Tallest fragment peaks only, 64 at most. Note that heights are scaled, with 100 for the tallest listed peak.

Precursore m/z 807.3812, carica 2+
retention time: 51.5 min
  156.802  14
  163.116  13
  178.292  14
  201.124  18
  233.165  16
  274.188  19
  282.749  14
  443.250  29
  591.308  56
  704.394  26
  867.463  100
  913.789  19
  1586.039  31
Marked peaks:
  201.124 a2
  274.188 y2
  591.308 y5
  704.394 y6
  867.463 y7
Likeliest peptide: LDSGDMQYLSTEVR (0.90)
Elemental formula: C67H108N18O26S | Calculated mass: 1612.7403 Da | Error: +4.7 ppm | Backbone bonds with an ion: 4 of 13 | Observed mass: 1612.748 Da | Residues whose order the peaks leave open: L1-Q7, S10-E12, V13-R14

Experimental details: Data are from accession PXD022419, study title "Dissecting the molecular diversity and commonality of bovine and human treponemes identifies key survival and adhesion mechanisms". Sample conditions: material: cell pellet. The peptides come from proteins digested with trypsin. MS/MS acquired on Q Exactive.